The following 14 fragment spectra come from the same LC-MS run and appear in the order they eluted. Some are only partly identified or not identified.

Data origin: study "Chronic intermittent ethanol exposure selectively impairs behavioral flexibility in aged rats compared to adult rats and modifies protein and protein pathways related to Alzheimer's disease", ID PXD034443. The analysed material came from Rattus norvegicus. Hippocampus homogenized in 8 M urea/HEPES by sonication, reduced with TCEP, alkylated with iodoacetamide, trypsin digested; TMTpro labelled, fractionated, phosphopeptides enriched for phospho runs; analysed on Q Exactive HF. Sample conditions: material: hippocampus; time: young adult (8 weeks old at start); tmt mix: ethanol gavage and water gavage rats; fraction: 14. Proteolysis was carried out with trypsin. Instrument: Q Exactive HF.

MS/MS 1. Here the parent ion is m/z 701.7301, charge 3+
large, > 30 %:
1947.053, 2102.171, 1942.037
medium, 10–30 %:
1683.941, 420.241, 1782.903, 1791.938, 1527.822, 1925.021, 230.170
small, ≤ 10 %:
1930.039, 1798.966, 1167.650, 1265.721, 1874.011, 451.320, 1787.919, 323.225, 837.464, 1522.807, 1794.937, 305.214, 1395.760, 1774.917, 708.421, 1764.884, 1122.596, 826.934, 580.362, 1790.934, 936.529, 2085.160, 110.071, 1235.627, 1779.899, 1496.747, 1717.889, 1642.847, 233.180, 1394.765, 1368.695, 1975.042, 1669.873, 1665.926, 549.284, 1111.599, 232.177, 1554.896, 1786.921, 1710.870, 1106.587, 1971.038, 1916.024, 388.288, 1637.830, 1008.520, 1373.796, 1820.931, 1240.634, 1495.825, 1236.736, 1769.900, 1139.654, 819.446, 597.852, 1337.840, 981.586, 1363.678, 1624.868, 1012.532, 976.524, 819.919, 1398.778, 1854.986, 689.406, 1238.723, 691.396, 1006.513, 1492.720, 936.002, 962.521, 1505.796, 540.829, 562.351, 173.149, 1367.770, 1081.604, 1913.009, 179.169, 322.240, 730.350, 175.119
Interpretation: (tmtpro)-N(deam)EK(tmtpro)GEVEQEK(tmtpro)
Match probability: 99%
Assignments: 305.214 is intact tag; 420.241 is b1; 451.320 is y1; 549.284 is b2; 562.351 is y2-H2O; 580.362 is y2; 691.396 is y3-NH3; 708.421 is y3; 819.446 is y4-H2O; 826.934 is b9++; 837.464 is y4; 936.529 is y5; 981.586 is b3; 1122.596 is y7; 1139.654 is a5; 1167.650 is b5; 1367.770 is a7; 1395.760 is b7; 1505.796 is b8-H2O; 1554.896 is y8; 1665.926 is y9-H2O; 1683.941 is y9

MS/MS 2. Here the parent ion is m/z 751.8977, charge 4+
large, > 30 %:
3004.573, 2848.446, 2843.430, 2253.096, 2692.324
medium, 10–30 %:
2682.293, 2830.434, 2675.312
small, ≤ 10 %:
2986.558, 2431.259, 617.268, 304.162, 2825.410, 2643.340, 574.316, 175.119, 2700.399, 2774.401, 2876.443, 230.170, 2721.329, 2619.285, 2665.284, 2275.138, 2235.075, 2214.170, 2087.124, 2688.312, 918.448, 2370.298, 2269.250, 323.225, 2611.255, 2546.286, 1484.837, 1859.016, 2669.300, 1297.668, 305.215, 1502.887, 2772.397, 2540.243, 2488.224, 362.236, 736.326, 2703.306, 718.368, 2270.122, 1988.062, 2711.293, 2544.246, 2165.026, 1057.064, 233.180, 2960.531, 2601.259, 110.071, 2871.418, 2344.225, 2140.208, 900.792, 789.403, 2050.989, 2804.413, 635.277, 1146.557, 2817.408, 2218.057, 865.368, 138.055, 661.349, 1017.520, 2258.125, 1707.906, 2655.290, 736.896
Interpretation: (tmtpro)-GPDSGAEVEK(tmtpro)EK(tmtpro)ETW(ox)EER
Match probability: 75%
Assignments: 175.119 is y1; 304.162 is y2; 305.215 is intact tag; 362.236 is b1; 574.316 is b3; 617.268 is y4-H2O; 635.277 is y4; 661.349 is b4; 718.368 is b5; 736.326 is y5; 789.403 is b6; 865.368 is y6; 918.448 is b7; 1017.520 is b8; 1146.557 is b9; 1297.668 is y7; 1707.906 is b11; 1859.016 is y9; 1988.062 is y10; 2087.124 is y11; 2140.208 is b12; 2269.250 is b13; 2344.225 is y14; 2370.298 is b14; 2431.259 is y15; 2546.286 is y16; 2643.340 is y17; 2830.434 is b17; 3004.573 is precursor

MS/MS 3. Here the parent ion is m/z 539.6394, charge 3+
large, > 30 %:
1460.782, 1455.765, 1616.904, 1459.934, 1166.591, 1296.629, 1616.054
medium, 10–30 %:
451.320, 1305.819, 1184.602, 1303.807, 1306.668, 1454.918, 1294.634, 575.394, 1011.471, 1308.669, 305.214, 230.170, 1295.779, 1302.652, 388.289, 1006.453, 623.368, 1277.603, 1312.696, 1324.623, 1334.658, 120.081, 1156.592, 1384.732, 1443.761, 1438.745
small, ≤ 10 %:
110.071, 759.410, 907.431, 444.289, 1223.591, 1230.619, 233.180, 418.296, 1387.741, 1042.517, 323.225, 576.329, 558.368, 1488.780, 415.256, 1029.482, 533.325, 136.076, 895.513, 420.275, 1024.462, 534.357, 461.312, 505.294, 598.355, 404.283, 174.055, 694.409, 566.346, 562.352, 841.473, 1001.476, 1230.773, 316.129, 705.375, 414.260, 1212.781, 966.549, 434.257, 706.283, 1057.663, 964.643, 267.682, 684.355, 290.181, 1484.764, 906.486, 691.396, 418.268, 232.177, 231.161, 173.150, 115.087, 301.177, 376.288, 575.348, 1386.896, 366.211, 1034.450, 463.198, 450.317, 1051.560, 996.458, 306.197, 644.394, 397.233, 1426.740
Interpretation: (tmtpro)-RPW(diox)FAGDK(tmtpro)
Match probability: 40%
Assignments: 120.081 is Imm-F; 231.161 is b1++; 305.214 is intact tag; 451.320 is y1; 461.312 is b1; 558.368 is b2; 566.346 is y2; 623.368 is y3; 694.409 is y4; 759.410 is b3-NH3; 841.473 is y5; 906.486 is b4-NH3; 1042.517 is y6-NH3; 1051.560 is b6; 1156.592 is y7; 1166.591 is b7; 1616.904 is precursor

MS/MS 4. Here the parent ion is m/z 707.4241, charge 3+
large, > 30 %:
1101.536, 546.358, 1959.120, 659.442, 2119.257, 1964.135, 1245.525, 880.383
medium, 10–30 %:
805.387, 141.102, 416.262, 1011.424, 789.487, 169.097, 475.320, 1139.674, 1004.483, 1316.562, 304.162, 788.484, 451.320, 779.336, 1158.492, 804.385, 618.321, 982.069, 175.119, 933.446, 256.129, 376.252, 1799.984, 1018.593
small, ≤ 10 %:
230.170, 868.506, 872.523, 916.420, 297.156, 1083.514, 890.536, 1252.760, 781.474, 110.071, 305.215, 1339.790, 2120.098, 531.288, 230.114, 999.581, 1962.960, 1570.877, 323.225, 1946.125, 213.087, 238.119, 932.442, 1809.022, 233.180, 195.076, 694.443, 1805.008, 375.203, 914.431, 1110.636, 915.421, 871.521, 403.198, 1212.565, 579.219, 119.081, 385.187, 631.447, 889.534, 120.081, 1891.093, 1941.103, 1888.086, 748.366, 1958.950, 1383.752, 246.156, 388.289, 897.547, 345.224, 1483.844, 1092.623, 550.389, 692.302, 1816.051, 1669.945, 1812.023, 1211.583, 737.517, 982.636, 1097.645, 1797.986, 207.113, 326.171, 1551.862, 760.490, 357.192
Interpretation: (tmtpro)-K(tmtpro)C(cam)IELSSGSVK(tmtpro)
Match probability: 90%
Assignments: 305.215 is intact tag; 451.320 is y1; 550.389 is y2; 694.443 is y4; 737.517 is b1; 781.474 is y5; 868.506 is y6; 897.547 is b2; 982.636 is a3; 1092.623 is y8-H2O; 1110.636 is y8; 1139.674 is b4; 1252.760 is b5; 1339.790 is b6; 1383.752 is y10; 1483.844 is b8; 1570.877 is b9; 1669.945 is b10

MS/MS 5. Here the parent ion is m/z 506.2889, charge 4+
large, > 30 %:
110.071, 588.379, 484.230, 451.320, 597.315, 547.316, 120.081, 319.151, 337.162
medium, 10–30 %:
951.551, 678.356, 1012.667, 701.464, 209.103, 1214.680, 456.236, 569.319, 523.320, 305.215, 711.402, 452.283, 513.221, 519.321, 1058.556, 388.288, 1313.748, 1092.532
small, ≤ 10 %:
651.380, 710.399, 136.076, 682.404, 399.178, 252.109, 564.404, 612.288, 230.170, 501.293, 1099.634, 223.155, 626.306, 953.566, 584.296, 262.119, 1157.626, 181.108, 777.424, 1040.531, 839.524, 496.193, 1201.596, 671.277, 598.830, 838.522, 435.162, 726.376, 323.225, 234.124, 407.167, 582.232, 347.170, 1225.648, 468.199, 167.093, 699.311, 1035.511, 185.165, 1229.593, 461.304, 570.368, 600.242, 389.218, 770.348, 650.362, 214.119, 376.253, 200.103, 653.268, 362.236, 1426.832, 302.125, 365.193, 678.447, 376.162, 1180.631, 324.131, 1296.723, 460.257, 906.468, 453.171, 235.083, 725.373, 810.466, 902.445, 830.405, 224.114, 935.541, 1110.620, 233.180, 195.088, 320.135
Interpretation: HAQFLLVNFNHIHK(tmtpro)
Match probability: 99%
Assignments: 110.071 is Imm-H; 120.081 is Imm-F; 181.108 is a2; 200.103 is int. AQ; 209.103 is b2; 214.119 is int. VN; 224.114 is int. NH-CO; 234.124 is int. NF-CO; 252.109 is int. NH; 262.119 is int. NF; 305.215 is intact tag; 319.151 is b3-H2O; 320.135 is b3-NH3; 337.162 is b3; 347.170 is int. AQF; 365.193 is int. NHI; 376.162 is int. NFN; 389.218 is int. QFL; 399.178 is int. FNH; 451.320 is y1; 456.236 is a4; 460.257 is int. AQFL; 484.230 is b4; 513.221 is int. NFNH; 569.319 is a5; 570.368 is y2-H2O; 584.296 is b10-NH3++; 588.379 is y2; 597.315 is b5; 598.830 is y7-NH3++; 682.404 is a6; 701.464 is y3; 710.399 is b6; 838.522 is y4; 935.541 is y5-NH3; 1099.634 is y6

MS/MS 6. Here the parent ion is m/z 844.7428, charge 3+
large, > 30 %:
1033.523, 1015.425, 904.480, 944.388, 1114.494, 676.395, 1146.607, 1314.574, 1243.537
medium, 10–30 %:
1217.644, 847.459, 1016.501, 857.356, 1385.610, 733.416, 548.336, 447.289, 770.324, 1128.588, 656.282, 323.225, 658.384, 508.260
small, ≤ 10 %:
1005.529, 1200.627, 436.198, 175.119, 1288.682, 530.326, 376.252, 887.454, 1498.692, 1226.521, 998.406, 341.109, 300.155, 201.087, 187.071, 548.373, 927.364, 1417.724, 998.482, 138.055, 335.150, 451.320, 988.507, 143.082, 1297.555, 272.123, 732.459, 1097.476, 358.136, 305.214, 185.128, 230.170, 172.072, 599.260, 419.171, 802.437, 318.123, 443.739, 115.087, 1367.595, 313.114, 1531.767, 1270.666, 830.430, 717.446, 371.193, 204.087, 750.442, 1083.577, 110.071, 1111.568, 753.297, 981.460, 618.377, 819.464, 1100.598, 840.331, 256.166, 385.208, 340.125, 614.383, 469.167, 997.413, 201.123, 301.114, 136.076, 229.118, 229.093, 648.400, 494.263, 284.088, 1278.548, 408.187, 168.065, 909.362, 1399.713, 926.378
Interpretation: (tmtpro)-AATQGNGELAAEVASSNGYTC(cam)R selected as M+1
Match probability: 99%
Assignments: 115.087 is int. AA-CO; 136.076 is Imm-Y; 143.082 is int. AA; 172.072 is int. GN; 175.119 is y1; 185.128 is int. LA; 187.071 is int. GE; 201.087 is int. AE; 201.123 is int. EV-CO; 229.093 is int. GNG; 229.118 is int. EV; 256.166 is int. LAA; 272.123 is int. AAE; 300.155 is int. GEL; 301.114 is int. NGE; 305.214 is intact tag; 318.123 is y2-NH3; 335.150 is y2; 358.136 is int. GNGE; 371.193 is int. GELA; 376.252 is b1; 385.208 is int. ELAA; 419.171 is y3-NH3; 436.198 is y3; 447.289 is b2; 530.326 is b3-H2O; 548.336 is b3; 599.260 is y4; 648.400 is a4; 656.282 is y5; 658.384 is b4-H2O; 676.395 is b4; 733.416 is b5; 753.297 is y6-NH3; 770.324 is y6; 819.464 is a6; 830.430 is b6-NH3; 840.331 is y7-NH3; 847.459 is b6; 857.356 is y7; 887.454 is b7-NH3; 904.480 is b7; 926.378 is y8-H2O; 927.364 is y8-NH3; 944.388 is y8; 997.413 is y9-H2O; 998.406 is y9-NH3; 1005.529 is a8; 1015.425 is y9; 1016.501 is b8-NH3; 1033.523 is b8; 1097.476 is y10-NH3; 1114.494 is y10; 1128.588 is b9-H2O; 1146.607 is b9; 1200.627 is b10-NH3; 1217.644 is b10; 1226.521 is y11-NH3; 1243.537 is y11; 1270.666 is b11-H2O; 1288.682 is b11; 1297.555 is y12-NH3; 1314.574 is y12; 1367.595 is y13-H2O; 1385.610 is y13; 1399.713 is b12-H2O; 1417.724 is b12; 1498.692 is y14

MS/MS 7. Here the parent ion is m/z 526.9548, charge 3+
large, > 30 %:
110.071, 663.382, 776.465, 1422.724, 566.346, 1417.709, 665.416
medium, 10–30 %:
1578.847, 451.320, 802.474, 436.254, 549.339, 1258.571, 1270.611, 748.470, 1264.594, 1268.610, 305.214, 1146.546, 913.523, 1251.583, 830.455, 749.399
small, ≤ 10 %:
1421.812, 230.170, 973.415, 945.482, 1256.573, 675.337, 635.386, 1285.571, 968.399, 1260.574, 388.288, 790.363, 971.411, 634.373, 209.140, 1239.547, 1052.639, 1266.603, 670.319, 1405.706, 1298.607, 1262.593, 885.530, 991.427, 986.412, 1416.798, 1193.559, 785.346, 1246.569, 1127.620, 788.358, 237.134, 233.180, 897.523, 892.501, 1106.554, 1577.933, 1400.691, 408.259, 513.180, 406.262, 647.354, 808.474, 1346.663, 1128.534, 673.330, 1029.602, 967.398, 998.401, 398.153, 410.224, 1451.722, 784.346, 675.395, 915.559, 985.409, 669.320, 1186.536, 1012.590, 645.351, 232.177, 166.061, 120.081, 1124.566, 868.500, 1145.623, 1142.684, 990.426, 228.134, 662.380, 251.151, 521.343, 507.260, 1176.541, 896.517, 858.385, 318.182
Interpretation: (tmtpro)-TIDDLEDK(tmtpro), carrying a sodium ion in place of a proton (+21.982 Da) at an undetermined site
Match probability: 40%
Assignments: 305.214 is intact tag; 406.262 is b1; 451.320 is y1; 566.346 is y2; 634.373 is b3; 749.399 is b4; 830.455 is y4; 945.482 is y5; 1128.534 is b7; 1578.847 is precursor

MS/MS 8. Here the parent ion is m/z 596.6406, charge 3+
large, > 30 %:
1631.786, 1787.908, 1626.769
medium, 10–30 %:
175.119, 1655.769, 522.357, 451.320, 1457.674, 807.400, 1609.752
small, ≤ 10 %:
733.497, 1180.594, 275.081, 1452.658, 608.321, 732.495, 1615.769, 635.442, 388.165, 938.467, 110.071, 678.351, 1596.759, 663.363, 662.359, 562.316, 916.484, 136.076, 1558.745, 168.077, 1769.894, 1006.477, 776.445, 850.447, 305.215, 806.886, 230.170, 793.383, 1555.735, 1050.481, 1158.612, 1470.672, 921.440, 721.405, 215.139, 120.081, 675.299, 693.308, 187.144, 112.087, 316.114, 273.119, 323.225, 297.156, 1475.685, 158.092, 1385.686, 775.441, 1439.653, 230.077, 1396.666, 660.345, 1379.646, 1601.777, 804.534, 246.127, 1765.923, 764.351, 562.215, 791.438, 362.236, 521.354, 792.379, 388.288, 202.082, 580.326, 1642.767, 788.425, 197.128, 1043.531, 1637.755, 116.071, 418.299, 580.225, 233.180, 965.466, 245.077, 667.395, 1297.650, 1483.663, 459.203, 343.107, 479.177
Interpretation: (tmtpro)-SSEIEQAVQSLDR plus a sodium ion in place of a proton (+21.982 Da), site not determined
Match probability: 40%
Assignments: 112.087 is Imm-R-NH3; 158.092 is y1-NH3; 175.119 is y1; 273.119 is y2-NH3; 305.215 is intact tag; 580.326 is a3; 608.321 is b3; 721.405 is b4; 788.425 is y7; 916.484 is y8; 1050.481 is y9-NH3; 1180.594 is y10; 1379.646 is y12-NH3; 1385.686 is b10; 1396.666 is y12; 1596.759 is b12-NH3; 1787.908 is precursor

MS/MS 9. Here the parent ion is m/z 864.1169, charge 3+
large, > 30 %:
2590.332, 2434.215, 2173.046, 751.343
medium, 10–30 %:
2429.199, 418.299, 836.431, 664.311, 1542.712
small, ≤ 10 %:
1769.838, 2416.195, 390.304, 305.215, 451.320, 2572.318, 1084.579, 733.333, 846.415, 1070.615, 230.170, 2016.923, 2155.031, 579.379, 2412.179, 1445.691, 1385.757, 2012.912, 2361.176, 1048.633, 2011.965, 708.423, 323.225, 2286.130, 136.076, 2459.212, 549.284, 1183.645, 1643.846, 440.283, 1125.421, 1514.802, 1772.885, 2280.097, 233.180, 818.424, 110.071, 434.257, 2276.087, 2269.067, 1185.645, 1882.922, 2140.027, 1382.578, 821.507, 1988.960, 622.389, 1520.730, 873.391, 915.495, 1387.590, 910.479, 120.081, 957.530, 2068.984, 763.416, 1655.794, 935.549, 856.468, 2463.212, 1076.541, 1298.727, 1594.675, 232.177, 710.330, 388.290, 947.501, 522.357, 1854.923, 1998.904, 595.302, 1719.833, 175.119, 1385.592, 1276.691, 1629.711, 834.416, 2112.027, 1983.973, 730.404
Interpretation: (tmtpro)-LPSSEEEESLDINIEGAK(tmtpro) with a sodium ion in place of a proton (+21.982 Da) (unlocalised)
Match probability: 90%
Assignments: 305.215 is intact tag; 390.304 is a1; 418.299 is b1; 451.320 is y1; 522.357 is y2; 579.379 is y3; 708.423 is y4; 821.507 is y5; 935.549 is y6; 947.501 is b6; 1048.633 is y7; 1076.541 is b7; 1185.645 is y8; 1298.727 is y9; 1385.757 is y10; 1514.802 is y11; 1542.712 is b11; 1643.846 is y12; 1655.794 is b12; 1769.838 is b13; 1772.885 is y13; 1854.923 is a14; 1882.922 is b14; 1983.973 is a15; 1988.960 is y15; 2011.965 is b15; 2068.984 is b16; 2112.027 is a17; 2140.027 is b17; 2155.031 is y17-H2O; 2173.046 is y17; 2590.332 is precursor

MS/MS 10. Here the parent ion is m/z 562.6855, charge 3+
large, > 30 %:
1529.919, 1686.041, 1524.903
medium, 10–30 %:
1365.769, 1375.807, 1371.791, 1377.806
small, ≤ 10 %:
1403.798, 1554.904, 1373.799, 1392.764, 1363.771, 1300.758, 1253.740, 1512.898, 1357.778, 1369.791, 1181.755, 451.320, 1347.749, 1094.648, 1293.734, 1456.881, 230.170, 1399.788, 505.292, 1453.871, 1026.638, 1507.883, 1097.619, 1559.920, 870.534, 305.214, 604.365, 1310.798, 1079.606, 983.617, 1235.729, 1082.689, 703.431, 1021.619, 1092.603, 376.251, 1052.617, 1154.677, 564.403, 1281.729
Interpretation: no confident match

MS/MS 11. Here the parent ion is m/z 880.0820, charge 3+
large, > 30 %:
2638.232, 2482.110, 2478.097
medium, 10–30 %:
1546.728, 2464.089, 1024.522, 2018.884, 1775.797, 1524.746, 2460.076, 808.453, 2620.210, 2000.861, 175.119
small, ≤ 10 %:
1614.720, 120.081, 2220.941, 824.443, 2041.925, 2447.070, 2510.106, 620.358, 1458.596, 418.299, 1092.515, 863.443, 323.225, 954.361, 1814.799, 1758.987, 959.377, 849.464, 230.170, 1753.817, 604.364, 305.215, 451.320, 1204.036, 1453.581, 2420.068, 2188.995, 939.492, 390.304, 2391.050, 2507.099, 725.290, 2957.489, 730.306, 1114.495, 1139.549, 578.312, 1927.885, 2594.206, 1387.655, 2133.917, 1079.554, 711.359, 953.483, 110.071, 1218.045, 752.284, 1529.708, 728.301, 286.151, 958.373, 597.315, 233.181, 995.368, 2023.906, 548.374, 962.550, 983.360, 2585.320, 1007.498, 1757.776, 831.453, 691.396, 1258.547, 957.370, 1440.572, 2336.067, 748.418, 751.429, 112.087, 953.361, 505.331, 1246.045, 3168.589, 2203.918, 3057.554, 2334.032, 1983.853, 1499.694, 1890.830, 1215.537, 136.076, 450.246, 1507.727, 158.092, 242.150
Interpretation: (tmtpro)-ISDQDNDGTLNDAELNFFQR + a sodium ion in place of a proton (+21.982 Da) (site open)
Match probability: 90%
Assignments: 112.087 is Imm-R-NH3; 120.081 is Imm-F; 158.092 is y1-NH3; 175.119 is y1; 286.151 is y2-NH3; 305.215 is intact tag; 390.304 is a1; 418.299 is b1; 450.246 is y3; 505.331 is b2; 597.315 is y4; 620.358 is b3; 711.359 is y5; 748.418 is b4; 824.443 is y6; 863.443 is b5; 953.483 is y7; 1007.498 is y8-NH3; 1024.522 is y8; 1114.495 is b7; 1139.549 is y9; 1499.694 is b11; 1507.727 is y13-NH3; 1524.746 is y13; 1614.720 is b12; 1757.776 is y15-H2O; 1775.797 is y15; 1814.799 is b14; 1890.830 is y16; 1927.885 is b15; 2000.861 is y17-H2O; 2018.884 is y17; 2023.906 is b16-H2O; 2041.925 is b16; 2133.917 is y18; 2188.995 is b17; 2203.918 is y19-NH3; 2220.941 is y19; 2336.067 is b18; 2638.232 is precursor

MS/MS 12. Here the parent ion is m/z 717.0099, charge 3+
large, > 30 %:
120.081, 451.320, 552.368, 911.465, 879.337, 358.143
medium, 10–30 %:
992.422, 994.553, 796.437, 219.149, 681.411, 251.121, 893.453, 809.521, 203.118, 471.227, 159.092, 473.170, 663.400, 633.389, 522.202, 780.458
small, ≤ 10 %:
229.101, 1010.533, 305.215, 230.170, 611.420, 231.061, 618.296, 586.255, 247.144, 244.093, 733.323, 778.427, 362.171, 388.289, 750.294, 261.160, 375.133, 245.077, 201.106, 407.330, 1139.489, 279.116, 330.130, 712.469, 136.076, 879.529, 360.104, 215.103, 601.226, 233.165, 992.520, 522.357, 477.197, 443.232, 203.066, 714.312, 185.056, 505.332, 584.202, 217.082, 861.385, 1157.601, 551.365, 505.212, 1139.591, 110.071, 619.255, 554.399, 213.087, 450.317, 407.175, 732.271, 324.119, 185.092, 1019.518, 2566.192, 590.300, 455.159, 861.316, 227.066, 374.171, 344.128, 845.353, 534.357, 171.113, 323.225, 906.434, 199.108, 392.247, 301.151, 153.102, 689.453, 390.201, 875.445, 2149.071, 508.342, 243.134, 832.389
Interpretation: FMQDPMEIFVDDETK(tmtpro)
Match probability: 99%
Assignments: 120.081 is Imm-F; 185.092 is int. DP-CO; 201.106 is int. PM-CO; 203.066 is int. DD-CO; 213.087 is int. DP; 215.103 is int. VD; 217.082 is int. DE-CO; 219.149 is int. FV-CO; 227.066 is int. DE-H2O; 229.101 is int. PM; 231.061 is int. DD; 233.165 is int. IF-CO; 243.134 is int. EI; 244.093 is int. QD; 245.077 is int. DE; 247.144 is int. FV; 251.121 is a2; 261.160 is int. IF; 279.116 is b2; 305.215 is intact tag; 330.130 is int. VDD; 344.128 is int. DPM; 358.143 is int. PME; 360.104 is int. DDE; 362.171 is int. FVD; 375.133 is int. MQD; 390.201 is int. EIF; 407.175 is b3; 451.320 is y1; 471.227 is int. PMEI; 473.170 is int. DPME; 477.197 is int. FVDD; 522.202 is b4; 534.357 is y2-H2O; 552.368 is y2; 618.296 is int. PMEIF; 619.255 is b5; 663.400 is y3-H2O; 681.411 is y3; 750.294 is b6; 778.427 is y4-H2O; 796.437 is y4; 879.337 is b7; 893.453 is y5-H2O; 911.465 is y5; 992.422 is b8; 992.520 is y6-H2O; 1010.533 is y6; 1139.489 is b9; 1139.591 is y7-H2O; 1157.601 is y7

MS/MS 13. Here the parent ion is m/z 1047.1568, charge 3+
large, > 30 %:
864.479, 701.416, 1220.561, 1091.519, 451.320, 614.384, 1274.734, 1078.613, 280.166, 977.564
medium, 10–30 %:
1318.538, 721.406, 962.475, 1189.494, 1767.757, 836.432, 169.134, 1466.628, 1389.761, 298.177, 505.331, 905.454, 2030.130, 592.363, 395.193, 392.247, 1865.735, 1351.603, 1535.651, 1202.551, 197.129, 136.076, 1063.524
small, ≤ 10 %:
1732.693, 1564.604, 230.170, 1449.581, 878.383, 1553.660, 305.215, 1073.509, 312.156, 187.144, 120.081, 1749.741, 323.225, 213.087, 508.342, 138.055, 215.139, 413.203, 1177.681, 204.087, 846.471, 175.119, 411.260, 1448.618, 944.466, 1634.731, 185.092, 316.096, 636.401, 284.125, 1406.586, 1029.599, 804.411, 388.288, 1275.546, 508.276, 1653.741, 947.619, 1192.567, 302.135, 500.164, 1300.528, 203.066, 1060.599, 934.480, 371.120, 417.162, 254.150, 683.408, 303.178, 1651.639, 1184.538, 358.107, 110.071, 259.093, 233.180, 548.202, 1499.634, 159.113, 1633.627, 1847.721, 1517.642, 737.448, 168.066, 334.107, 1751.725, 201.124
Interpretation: (tmtpro)-SLSEDS(ph)GEEMDSVDPVTLYSYK(tmtpro)
Match probability: 99%
Assignments: 136.076 is Imm-Y; 169.134 is int. PV-CO; 185.092 is int. DP-CO; 187.144 is int. TL-CO; 197.129 is int. PV; 201.124 is int. LS; 203.066 is int. DS; 213.087 is int. DP; 215.139 is int. TL; 259.093 is int. EE; 280.166 is int. PVT-H2O; 284.125 is int. DSV-H2O; 298.177 is int. PVT; 302.135 is int. DSV; 305.215 is intact tag; 312.156 is int. VDP; 316.096 is int. MDS-H2O; 334.107 is int. MDS; 392.247 is b1; 411.260 is int. PVTL; 413.203 is int. DPVT; 417.162 is int. DSVD; 451.320 is y1; 505.331 is b2; 592.363 is b3; 614.384 is y2; 683.408 is y3-H2O; 701.416 is y3; 721.406 is b4; 836.432 is b5; 846.471 is y4-H2O; 864.479 is y4; 905.454 is b6-H3PO4; 962.475 is b7-H3PO4; 977.564 is y5; 1060.599 is y6-H2O; 1078.613 is y6; 1091.519 is b8-H3PO4; 1177.681 is y7; 1189.494 is b8; 1220.561 is b9-H3PO4; 1274.734 is y8; 1300.528 is b9-H2O; 1318.538 is b9; 1351.603 is b10-H3PO4; 1389.761 is y9; 1449.581 is b10; 1466.628 is b11-H3PO4; 1553.660 is b12-H3PO4; 1564.604 is b11; 1633.627 is b12-H2O; 1651.639 is b12; 1732.693 is b13-H2O; 1767.757 is b14-H3PO4; 1847.721 is b14-H2O; 1865.735 is b14

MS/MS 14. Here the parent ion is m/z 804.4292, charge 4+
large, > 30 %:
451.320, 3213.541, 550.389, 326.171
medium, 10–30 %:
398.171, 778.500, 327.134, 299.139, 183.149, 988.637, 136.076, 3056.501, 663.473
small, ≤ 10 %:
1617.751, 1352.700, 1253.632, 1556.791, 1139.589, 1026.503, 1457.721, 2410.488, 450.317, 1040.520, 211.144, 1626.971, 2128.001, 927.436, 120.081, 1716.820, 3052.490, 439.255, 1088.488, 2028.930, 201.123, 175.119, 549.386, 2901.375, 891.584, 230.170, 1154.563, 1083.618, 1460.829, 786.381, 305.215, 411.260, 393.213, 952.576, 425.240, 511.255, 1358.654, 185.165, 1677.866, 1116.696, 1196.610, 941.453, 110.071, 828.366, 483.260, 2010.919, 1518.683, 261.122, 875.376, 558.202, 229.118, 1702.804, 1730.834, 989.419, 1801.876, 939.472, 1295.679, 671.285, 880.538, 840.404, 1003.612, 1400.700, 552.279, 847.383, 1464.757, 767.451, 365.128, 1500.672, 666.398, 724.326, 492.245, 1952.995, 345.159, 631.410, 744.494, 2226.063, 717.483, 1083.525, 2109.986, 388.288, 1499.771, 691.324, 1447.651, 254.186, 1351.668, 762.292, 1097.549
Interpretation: YYALC(cam)GFGGVLSC(cam)GLTHTAVVPLDLVK(tmtpro)
Match probability: 99%
Assignments: 110.071 is Imm-H; 120.081 is Imm-F; 136.076 is Imm-Y; 183.149 is int. PL-CO; 201.123 is int. LS; 211.144 is int. PL; 229.118 is int. LD; 299.139 is a2; 305.215 is intact tag; 326.171 is int. PLD; 327.134 is b2; 345.159 is int. ALC(cam); 365.128 is int. C(cam)GF; 398.171 is b3; 425.240 is int. VPLD; 439.255 is int. PLDL; 451.320 is y1; 483.260 is a4; 511.255 is b4; 550.389 is y2; 663.473 is y3; 671.285 is b5; 778.500 is y4; 847.383 is a7; 875.376 is b7; 891.584 is y5; 988.637 is y6; 989.419 is b9; 1088.488 is b10; 2010.919 is b19-H2O; 2028.930 is b19; 2109.986 is b20-H2O; 2128.001 is b20